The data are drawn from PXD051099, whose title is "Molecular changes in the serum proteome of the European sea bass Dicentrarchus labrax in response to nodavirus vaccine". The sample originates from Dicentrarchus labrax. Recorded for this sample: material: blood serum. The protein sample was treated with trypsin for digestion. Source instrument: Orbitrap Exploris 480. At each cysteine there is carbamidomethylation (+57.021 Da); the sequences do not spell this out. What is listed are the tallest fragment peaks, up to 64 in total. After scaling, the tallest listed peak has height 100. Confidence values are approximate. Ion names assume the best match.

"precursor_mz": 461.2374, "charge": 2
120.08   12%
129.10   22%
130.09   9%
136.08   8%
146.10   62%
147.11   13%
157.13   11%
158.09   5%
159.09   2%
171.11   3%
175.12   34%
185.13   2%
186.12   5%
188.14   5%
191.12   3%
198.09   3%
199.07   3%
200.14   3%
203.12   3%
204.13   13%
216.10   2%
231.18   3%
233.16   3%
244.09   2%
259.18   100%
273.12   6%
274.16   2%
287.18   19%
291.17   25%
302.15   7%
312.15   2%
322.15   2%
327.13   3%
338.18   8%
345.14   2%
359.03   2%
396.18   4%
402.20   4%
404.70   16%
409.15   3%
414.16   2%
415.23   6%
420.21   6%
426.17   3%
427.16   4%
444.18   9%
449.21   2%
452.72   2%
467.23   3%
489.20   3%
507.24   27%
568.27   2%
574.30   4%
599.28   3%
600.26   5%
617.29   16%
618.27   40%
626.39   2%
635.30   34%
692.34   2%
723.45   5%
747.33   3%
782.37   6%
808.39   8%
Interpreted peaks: {"imm(F)": 120.08, "y1-H2O": 129.10, "y1-NH3": 130.09, "y1": 147.11, "y2-H2O": 186.12, "int. QS-H2O": 198.09, "y2": 204.13, "int. QS": 216.10, "a2": 259.18, "b2": 287.18, "y3": 291.17, "int. QSE-H2O": 327.13, "int. QSE": 345.14, "y4-H2O": 402.20, "b3": 415.23, "y4": 420.21, "precursor-NH3++": 452.72, "y5": 507.24, "y6-H2O": 617.29, "y6-NH3": 618.27, "y6": 635.30, "y7": 782.37}
Likeliest peptide: (+26.02)-LFQSESGK
Confidence in the match: 80%
Other candidates: -